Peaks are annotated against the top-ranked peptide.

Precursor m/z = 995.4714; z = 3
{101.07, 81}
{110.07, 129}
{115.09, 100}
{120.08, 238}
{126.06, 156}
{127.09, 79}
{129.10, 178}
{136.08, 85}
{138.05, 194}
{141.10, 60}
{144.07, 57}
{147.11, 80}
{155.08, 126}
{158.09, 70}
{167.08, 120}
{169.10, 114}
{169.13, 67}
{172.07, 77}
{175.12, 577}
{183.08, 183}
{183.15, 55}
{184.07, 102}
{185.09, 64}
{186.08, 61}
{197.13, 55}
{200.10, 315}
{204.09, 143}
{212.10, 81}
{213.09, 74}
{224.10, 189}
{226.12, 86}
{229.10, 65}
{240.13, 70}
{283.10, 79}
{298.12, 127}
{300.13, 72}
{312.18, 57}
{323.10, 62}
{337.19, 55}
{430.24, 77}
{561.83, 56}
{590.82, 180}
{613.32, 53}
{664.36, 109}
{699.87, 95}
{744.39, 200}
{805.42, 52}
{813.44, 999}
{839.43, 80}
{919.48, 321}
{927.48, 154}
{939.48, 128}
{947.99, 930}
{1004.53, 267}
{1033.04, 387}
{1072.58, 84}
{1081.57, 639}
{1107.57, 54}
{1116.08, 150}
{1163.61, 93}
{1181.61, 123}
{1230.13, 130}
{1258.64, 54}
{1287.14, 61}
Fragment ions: 175.12 y1, 312.18 y2, 927.48 y8, 590.82 y10++, 664.36 y11++, 699.87 y12++, 813.44 y15++, 919.48 y17++, 947.99 y18++, 1004.53 y19++, 1033.04 y20++, 1081.57 y21++, 200.10 b2, 158.09 y1-NH3, 1163.61 y10-NH3, 939.48 y18-NH3++, 1116.08 y22-H3PO4++, 1181.61 y23-H3PO4++, 1230.13 y24-H3PO4++, 1258.64 y25-H3PO4++, 183.08 b2-NH3, 127.09 int. GP-CO, 141.10 int. PA-CO, 155.08 int. GP, 169.10 int. PA, 172.07 int. NG, 185.09 int. PD-CO, 212.10 int. GGP, 213.09 int. PD, 229.10 int. NGG, 300.13 int. QNG, 101.07 immonium Q, 110.07 immonium H, 120.08 immonium F
Best match: AQNGGPMS(ph)PGLGPDGGLAFPRPAFTQAHR (99%)
Mods: phosphorylation on S8
Calculated monoisotopic mass: 2983.3913 Da
Precursor mass error: +0.4 ppm
Explained intensity: 72%
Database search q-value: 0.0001
Source protein: alpha-1,3-glucan synthase (NCU08132, Q7S4J9)
Residues: 1760-1788
Protein's organism: Neurospora crassa
Stretches of unproven order: A1-Q2, N3-S8, P13-D14, G15-L17, P20-R21, P22-A27

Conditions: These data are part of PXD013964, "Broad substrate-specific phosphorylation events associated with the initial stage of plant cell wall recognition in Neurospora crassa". Material from Neurospora crassa was analysed. Sample conditions: strain: FGSC 2489; genotype: wild type; medium: Vogel's salts, pre-grown on 2% sucrose; treatment: D-xylose; dose: 2 mM; time: 2 minute; extract: IMAC phosphopeptide enrichment. Cleavage enzyme: trypsin. The instrument in this experiment was Q Exactive.